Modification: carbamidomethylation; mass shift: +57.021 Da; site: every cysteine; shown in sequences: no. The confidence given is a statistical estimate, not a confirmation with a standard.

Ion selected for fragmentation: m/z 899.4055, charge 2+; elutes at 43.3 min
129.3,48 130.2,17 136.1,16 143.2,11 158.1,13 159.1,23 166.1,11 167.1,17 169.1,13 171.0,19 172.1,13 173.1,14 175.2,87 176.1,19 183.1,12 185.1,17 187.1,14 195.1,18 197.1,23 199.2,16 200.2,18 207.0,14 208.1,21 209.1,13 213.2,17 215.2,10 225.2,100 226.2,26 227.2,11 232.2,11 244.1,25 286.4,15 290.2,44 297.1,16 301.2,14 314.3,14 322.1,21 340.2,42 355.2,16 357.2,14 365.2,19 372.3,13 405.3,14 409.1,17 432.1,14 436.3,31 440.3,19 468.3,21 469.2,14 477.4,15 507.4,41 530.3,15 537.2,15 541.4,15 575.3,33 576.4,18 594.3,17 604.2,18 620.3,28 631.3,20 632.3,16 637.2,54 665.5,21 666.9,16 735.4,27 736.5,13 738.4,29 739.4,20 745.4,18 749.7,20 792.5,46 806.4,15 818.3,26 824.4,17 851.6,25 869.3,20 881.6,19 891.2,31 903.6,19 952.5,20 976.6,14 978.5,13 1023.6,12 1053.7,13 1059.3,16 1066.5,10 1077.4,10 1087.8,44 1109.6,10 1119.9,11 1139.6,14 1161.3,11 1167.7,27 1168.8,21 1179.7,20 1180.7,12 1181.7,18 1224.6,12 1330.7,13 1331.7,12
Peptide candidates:
- SHDQYNTTIYGLDDR | 0.99
Molecular formula: C76H112N22O29
Monoisotopic mass: 1796.7966 Da
Precursor mass error: -0.1 ppm
Explained intensity: 30%
Bond coverage: 12 of 14
Observed mass: 1796.796 Da
Stretches of unproven order: S1-H2, G11-L12
Marked peaks: 136.1 [imm(Y)], 158.1 [y1-NH3], 175.2 [y1], 197.1 [a2], 225.2 [b2], 290.2 [y2], 322.1 [b3-H2O], 340.2 [b3], 405.3 [y3], 440.3 [a4], 468.3 [b4], 575.3 [y5], 631.3 [b5], 738.4 [y6], 745.4 [b6], 851.6 [y7], 952.5 [y8], 1053.7 [y9], 1167.7 [y10], 1168.8 [y10+i], 1330.7 [y11], 1331.7 [y11+i]

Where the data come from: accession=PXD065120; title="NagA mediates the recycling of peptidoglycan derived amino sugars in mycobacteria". The sample was taken from Mycolicibacterium smegmatis. Sample details: material: whole cells; medium: Middlebrook 7H9; time: mid-exponential phase (OD600 0.8); genotype: wild type. enzyme=trypsin. Which instrument? Orbitrap Fusion. Fragments were measured at unit resolution, so match them within 0.5 m/z.